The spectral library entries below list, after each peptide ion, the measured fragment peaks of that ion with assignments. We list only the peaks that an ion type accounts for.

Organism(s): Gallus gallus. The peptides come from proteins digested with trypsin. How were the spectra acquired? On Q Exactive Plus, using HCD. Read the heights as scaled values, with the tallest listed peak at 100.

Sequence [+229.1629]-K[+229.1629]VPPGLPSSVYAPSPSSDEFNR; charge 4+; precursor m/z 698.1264
120.081=11 [immonium F]; 136.076=83 [immonium Y]; 157.097=20 [internal PS-CO]; 167.081=10 [internal PS-H2O]
175.118=17 [y1]; 185.092=25 [internal PS]; 230.170=32 [intact tag]; 254.114=15 [internal PSS-H2O]
272.124=9 [internal PSS]; 469.314=19 [b5^2]; 476.212=41 [y8^2]; 525.856=92 [b6^2]
565.275=14 [y4]; 608.895=13 [b8-H2O^2]; 617.898=30 [b8^2]; 652.410=100 [b9-H2O^2]
661.414=73 [b9^2]; 686.493=18 [b2]; 701.944=46 [b10-H2O^2]; 710.949=44 [b10^2]
767.327=10 [y6]; 792.472=13 [b11^2]; 854.361=18 [y7]; 951.415=45 [y8]
1050.709=27 [b6]; 1135.499=67 [y10]
How sure: 0.99

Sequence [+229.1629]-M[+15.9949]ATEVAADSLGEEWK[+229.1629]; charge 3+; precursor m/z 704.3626
143.081=11 [internal AA]; 159.092=22 [immonium W]; 187.071=15 [internal AD]; 203.066=7 [internal DS]
230.170=45 [intact tag]; 258.108=14 [internal AAD]; 376.275=100 [y1]; 549.290=8 [b3]
562.354=90 [y2]; 614.332=16 [b4-CH4SO]; 673.383=8 [y3-H2O]; 678.331=64 [b4]
691.396=39 [y3]; 713.402=18 [b5-CH4SO]; 777.400=67 [b5]; 784.438=14 [b6-CH4SO]
820.439=18 [y4]; 848.436=42 [b6]; 859.449=7 [y5-H2O]; 877.460=70 [y5]
919.472=11 [b7]; 970.498=11 [b8-CH4SO]; 1057.532=7 [b9-CH4SO]; 1103.522=20 [b9-H2O]
1121.532=11 [b9]
How sure: 0.99

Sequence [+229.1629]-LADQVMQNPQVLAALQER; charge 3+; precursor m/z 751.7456
101.071=19 [immonium Q]; 104.053=36 [immonium M]; 175.119=23 [y1]; 226.118=61 [internal PQ]
230.170=48 [intact tag]; 243.108=12 [internal QN]; 260.106=12 [internal MQ]; 325.186=23 [internal PQV]
343.254=13 [b1]; 529.318=53 [b3]; 545.304=14 [y4]; 616.339=23 [y5]
657.376=96 [b4]; 687.377=49 [y6]; 728.450=18 [a5]; 756.443=100 [b5]
800.461=68 [y7]; 887.484=45 [b6]; 899.529=55 [y8]; 1015.541=28 [b7]
1027.589=15 [y9]; 1124.640=70 [y10]; 1129.585=31 [b8]; 1238.682=12 [y11]
How sure: 0.99

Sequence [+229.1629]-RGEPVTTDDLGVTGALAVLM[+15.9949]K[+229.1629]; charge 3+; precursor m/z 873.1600
230.112=7 [internal TGA]; 230.169=22 [intact tag]; 376.274=34 [y1]; 459.311=33 [y2-CH4SO]
523.308=26 [y2]; 543.290=31 [b8^2]; 572.329=7 [b3]; 591.796=8 [b9-H2O^2]
600.804=97 [b9^2]; 636.392=39 [y3]; 657.347=15 [b10^2]; 671.463=32 [y4-CH4SO]
685.856=100 [b11^2]; 735.386=20 [b12^2]; 735.892=22 [b12^2 isotope]; 742.498=30 [y5-CH4SO]
776.907=17 [b13-H2O^2]; 785.912=17 [b13^2]; 805.419=24 [b14-H2O^2]; 806.503=24 [y5]
814.425=43 [b14^2]; 849.941=62 [b15^2]; 855.580=19 [y6-CH4SO]; 906.488=26 [b16^2]
919.584=11 [y6]; 942.001=28 [b17^2]; 983.646=17 [y8-CH4SO]; 1047.636=10 [y8]
1084.692=16 [y9-CH4SO]; 1148.678=8 [y9]; 1200.599=20 [b9]; 1370.704=17 [b11]
How sure: 0.99

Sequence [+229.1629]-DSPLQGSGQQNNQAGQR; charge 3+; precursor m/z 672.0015
101.071=47 [immonium Q]; 145.060=13 [internal GS]; 175.119=38 [y1]; 186.087=22 [internal QG]
230.170=45 [intact tag]; 273.118=9 [internal QGS]; 345.195=21 [b1]; 360.199=51 [y3]
414.221=18 [b2-H2O]; 431.236=40 [y4]; 432.228=76 [b2]; 542.265=11 [y5-NH3]
559.294=19 [y5]; 642.366=100 [b4]; 787.379=50 [y7]; 827.441=19 [b6]
886.479=9 [a7]; 897.446=13 [b7-NH3]; 898.405=23 [y8-NH3]; 914.478=11 [b7]
915.437=40 [y8]; 953.480=9 [b8-H2O]; 971.491=11 [b8]; 1099.550=13 [b9]
1100.521=15 [y10]; 1244.560=16 [y12]
How sure: 0.99